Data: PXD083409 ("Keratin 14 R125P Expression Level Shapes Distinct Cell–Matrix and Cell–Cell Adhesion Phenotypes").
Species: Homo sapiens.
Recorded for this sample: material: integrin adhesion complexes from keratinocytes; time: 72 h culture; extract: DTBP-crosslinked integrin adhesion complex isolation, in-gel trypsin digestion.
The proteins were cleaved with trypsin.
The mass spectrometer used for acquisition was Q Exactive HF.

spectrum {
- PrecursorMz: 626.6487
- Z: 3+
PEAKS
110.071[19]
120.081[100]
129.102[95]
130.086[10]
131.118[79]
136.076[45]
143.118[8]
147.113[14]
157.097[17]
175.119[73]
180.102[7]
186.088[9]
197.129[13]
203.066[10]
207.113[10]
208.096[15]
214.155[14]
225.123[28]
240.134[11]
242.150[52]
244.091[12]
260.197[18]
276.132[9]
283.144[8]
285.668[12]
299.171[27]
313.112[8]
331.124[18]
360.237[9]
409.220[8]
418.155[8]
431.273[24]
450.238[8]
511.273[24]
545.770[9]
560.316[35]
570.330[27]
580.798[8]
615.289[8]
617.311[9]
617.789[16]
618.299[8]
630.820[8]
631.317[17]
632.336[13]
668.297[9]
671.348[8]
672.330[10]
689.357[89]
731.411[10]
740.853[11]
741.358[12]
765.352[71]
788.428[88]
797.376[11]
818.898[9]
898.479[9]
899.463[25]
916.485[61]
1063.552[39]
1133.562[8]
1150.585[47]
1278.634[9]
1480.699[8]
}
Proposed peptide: LQGVSDQSFQVEEAK(cam)R
Probability: 90%
Also possible: none close
Mods: carbamidomethylation on K15 | Chemical formula: C79H128N24O29 | Calculated monoisotopic mass: 1876.9279 Da | Intensity explained: 68% | Bond coverage: 13 of 15 | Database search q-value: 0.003 | From protein: Laminin subunit gamma-2 (LAMC2, Q13753) | Organism: Homo sapiens | Precursor neutral mass: 1876.924 Da | Order not shown by the fragments: L1-Q2, S5-D6
Annotation: 120.081 F immonium; 129.102 internal GV-CO; 157.097 internal GV; 175.119 y1; 186.088 internal QG; 203.066 internal SD; 214.155 a2; 225.123 b2-NH3; 242.150 b2; 244.091 internal DQ; 276.132 internal FQ; 299.171 b3; 313.112 internal SDQ-H2O; 331.124 internal SDQ; 360.237 y2; 418.155 internal SDQS; 431.273 y3; 450.238 y7-NH3^2; 560.316 y4; 630.820 y10-H2O^2; 631.317 y10-NH3^2; 671.348 y5-H2O; 672.330 y5-NH3; 689.357 y5; 740.853 y12^2; 741.358 y12^2 isotope; 788.428 y6; 797.376 b8-H2O; 818.898 y14^2; 898.479 y7-H2O; 899.463 y7-NH3; 916.485 y7; 1063.552 y8; 1133.562 y9-NH3; 1150.585 y9; 1278.634 y10; 1480.699 y12